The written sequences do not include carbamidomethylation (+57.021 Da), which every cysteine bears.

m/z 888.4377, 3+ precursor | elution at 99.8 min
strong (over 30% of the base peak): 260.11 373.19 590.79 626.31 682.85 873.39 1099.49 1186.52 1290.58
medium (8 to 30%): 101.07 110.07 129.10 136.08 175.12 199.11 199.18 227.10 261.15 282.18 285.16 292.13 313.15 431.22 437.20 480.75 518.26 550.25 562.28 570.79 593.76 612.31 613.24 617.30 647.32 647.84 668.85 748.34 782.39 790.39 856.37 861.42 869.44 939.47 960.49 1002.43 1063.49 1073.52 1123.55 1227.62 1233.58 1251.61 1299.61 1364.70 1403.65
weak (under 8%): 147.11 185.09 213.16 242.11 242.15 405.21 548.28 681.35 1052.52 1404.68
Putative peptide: APGSPNSHIVYQLLSPEPEEGAENK (confident)
Modifications: none
Formula: C116H179N31O41
Backbone bonds with an ion: 14 of 24
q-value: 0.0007
Protein match: Cadherin-16 (Cdh16, O88338)
Precursor neutral mass: 2662.291 Da
Order not fixed by the main ion series: A1-S4, P5-H8, P18-E20, G21-E23
Identified fragments: 873.39 = y8+; 1099.49 = y10+; 626.31 = b12++; 1186.52 = y11+; 682.85 = b13++; 960.49 = b10+; 1123.55 = b11+; 480.75 = b10++; 292.13 = internal YQ; 1299.61 = y12+; 550.25 = y10++; 562.28 = b11++; 136.08 = imm(Y); 227.10 = internal PE; 1073.52 = b20++; 518.26 = y5+; 1251.61 = b12+; 861.42 = b9+; 437.20 = y8++; 129.10 = y1-H2O+; 199.11 = internal PE-CO; 748.34 = b8+; 431.22 = b9++; 285.16 = a4+; 313.15 = b4+; 593.76 = y11++; 110.07 = imm(H); 261.15 = y2+; 101.07 = imm(Q); 1364.70 = b13+; 856.37 = y8-NH3+; 1002.43 = y9+; 617.30 = b12-H2O++; 613.24 = internal PEEGAE; 147.11 = y1+; 185.09 = internal SP; 242.15 = internal QL; 405.21 = internal YQL; 242.11 = internal PGS; 213.16 = internal IV

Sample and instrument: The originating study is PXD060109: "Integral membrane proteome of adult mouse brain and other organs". The material is from Mus musculus. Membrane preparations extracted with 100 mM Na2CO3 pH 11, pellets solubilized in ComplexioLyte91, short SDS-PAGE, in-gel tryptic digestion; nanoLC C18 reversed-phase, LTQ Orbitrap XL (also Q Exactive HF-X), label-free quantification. Recorded for this sample: genotype: wild type; material: kidney; extract: integral membrane fraction (carbonate-extracted); time: adult. Proteins were cut into peptides with trypsin.